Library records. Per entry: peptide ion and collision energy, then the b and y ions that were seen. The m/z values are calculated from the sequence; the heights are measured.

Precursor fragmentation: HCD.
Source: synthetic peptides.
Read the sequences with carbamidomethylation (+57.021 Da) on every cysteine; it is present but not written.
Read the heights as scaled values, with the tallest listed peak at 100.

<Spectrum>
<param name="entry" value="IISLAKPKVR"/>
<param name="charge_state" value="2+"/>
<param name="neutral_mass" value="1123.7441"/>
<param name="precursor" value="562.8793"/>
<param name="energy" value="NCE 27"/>
<mz>175.1190 227.1754 314.2074 349.7372 406.2793 427.2915 449.7953 498.3286 499.3351 506.3373 627.4301 698.4672 811.5512 898.5833</mz>
<i>14 22 15 5 9 3 100 8 41 31 23 34 10 73</i>
<label>"y1" "b2" "b3" "y6(2+)" "y7(2+)" "b4" "y8(2+)" "b5" "y4" "y9(2+)" "y5" "y6" "y7" "y8"</label>
</Spectrum>

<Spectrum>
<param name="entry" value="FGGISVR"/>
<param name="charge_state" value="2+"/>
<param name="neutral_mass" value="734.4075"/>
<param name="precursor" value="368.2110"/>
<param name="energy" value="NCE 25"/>
<mz>175.1190 205.0972 262.1186 274.1874 361.2194 474.3035 531.3250 588.3464</mz>
<i>5 20 11 2 27 7 49 100</i>
<label>"y1" "b2" "b3" "y2" "y3" "y4" "y5" "y6"</label>
</Spectrum>

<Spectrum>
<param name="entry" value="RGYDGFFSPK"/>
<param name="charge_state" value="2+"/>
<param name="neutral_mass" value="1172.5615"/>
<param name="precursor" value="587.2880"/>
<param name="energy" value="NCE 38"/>
<mz>147.1128 244.1656 331.1976 377.1932 478.2660 492.2201 549.2416 682.3559 696.3100 797.3828 843.3784 930.4105 1017.4677 1027.4633</mz>
<i>37 100 18 4 2 66 34 3 74 1 30 38 1 1</i>
<label>"y1" "y2" "y3" "b3" "y4" "b4" "b5" "y6" "b6" "y7" "b7" "b8" "y9" "b9"</label>
</Spectrum>

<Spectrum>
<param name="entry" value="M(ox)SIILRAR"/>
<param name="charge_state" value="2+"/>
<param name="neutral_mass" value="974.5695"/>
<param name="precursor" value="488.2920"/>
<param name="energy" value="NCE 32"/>
<mz>175.1190 235.0747 348.1588 414.7743 515.3412 628.4253</mz>
<i>100 67 33 67 33 67</i>
<label>"y1" "b2" "b3" "y7(2+)" "y4" "y5"</label>
</Spectrum>

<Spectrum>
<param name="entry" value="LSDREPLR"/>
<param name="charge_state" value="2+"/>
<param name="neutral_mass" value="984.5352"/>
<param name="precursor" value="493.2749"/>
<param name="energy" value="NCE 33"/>
<mz>175.1190 201.1234 335.7034 349.6770 385.2558 393.2169 436.7329 472.2514 514.2984 601.2940 670.3995 698.3468 811.4308</mz>
<i>93 13 100 4 57 8 16 20 22 41 9 13 56</i>
<label>"y1" "b2" "y5(2+)" "b6(2+)" "y3" "y6(2+)" "y7(2+)" "b4" "y4" "b5" "y5" "b6" "b7"</label>
</Spectrum>

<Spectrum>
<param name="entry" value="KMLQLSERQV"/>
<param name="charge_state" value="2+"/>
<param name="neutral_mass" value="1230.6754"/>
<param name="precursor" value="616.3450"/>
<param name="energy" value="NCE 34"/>
<mz>118.0863 246.1448 260.1427 373.2268 402.2459 531.2885 557.8055 618.3206 731.4046 859.4632 972.5472 986.5452 1103.5878</mz>
<i>17 21 13 6 10 10 8 62 62 71 100 6 62</i>
<label>"y1" "y2" "b2" "b3" "y3" "y4" "b9(2+)" "y5" "y6" "y7" "y8" "b8" "y9"</label>
</Spectrum>